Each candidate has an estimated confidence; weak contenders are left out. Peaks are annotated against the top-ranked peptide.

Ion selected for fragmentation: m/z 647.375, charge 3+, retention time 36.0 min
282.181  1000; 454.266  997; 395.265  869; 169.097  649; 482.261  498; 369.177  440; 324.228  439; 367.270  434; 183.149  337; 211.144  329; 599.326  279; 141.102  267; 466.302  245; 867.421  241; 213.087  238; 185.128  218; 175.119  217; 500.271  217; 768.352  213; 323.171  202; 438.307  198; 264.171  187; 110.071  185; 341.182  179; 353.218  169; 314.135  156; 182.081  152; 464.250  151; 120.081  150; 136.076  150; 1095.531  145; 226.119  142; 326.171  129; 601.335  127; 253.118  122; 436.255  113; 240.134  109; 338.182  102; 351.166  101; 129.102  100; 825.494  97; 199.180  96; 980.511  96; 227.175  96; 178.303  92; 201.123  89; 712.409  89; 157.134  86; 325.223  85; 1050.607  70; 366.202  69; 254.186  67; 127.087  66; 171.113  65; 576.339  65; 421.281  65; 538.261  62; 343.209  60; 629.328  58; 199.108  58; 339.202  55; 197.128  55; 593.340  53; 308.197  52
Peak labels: 599.326 y5; 175.119 y1; 110.071 imm H; 825.494 y7; 712.409 y6; 1050.607 y9; 593.340 b5
Peptide candidates:
- LQHTLPVTPQLLPQQAR: probable
Molecular formula: C87H146N26O24
Calculated monoisotopic mass: 1939.1003 Da
Matched intensity: 8%
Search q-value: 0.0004
Protein: Reelin (O3P69_014024, A0AAW0SRQ4)
Residues the ladder does not order: L1-L5, P6-T8, P9-Q10, P13-A16

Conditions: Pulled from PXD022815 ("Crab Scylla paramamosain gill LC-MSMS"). The sample under study is from Scylla paramamosain. Cleavage enzyme: trypsin. Run on Orbitrap Fusion Lumos, fragmented with HCD.